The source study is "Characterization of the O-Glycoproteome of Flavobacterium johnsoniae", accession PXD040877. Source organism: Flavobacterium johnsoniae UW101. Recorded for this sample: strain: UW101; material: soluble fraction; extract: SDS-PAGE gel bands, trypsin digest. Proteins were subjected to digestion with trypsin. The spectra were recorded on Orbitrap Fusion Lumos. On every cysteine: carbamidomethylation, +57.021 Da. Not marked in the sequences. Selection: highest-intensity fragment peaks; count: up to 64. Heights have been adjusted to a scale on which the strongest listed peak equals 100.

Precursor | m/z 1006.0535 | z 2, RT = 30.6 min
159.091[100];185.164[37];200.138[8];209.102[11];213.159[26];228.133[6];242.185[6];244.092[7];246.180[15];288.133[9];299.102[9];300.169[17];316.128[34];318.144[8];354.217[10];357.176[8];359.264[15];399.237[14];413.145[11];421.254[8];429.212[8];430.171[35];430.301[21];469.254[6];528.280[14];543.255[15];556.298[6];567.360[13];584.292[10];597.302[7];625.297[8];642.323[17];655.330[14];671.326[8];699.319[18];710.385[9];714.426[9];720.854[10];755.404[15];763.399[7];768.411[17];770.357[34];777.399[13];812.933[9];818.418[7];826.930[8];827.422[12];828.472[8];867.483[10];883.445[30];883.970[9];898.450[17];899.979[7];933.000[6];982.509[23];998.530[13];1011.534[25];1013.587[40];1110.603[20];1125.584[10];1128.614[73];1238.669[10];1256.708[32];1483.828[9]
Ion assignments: {"y2": 246.180, "y3": 359.264, "y4": 430.301, "y5": 567.360, "y6": 714.426, "y7": 828.472, "y9": 1013.587, "y10": 1128.614, "y11": 1256.708, "y13": 1483.828, "y15²⁺": 899.979, "b2": 213.159, "b3": 399.237, "b4": 528.280, "b5": 642.323, "b6": 755.404, "b8": 998.530, "b14²⁺": 826.930, "b16²⁺": 933.000, "y10-NH3²⁺": 556.298, "b5-NH3": 625.297, "b14-NH3²⁺": 818.418, "a2": 185.164, "NL-CO internal": 200.138, "HA internal": 209.102, "NL internal": 228.133, "LK internal": 242.185, "EN internal": 244.092, "WE-CO internal": 288.133, "LW internal": 300.169, "WE internal": 316.128, "ENL internal": 357.176, "HAIV internal": 421.254, "LWE internal": 429.212, "WEN internal": 430.171, "FHAI internal": 469.254, "LWEN internal": 543.255, "imm. W": 159.091}
Putative peptide: VLWENLKN(deam)GKNFHAIVK [99%]
Mods: deamidation on N8; Formula: C94H147N25O24; Calculated mass: 2010.1051 Da; Precursor error: -6.3 ppm; Explained intensity: 66%; Bond coverage: 14 of 16; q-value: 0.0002; Organism: Flavobacterium johnsoniae; Neutral mass: 2010.092 Da; Order not shown by the fragments: V1-L2, G9-K10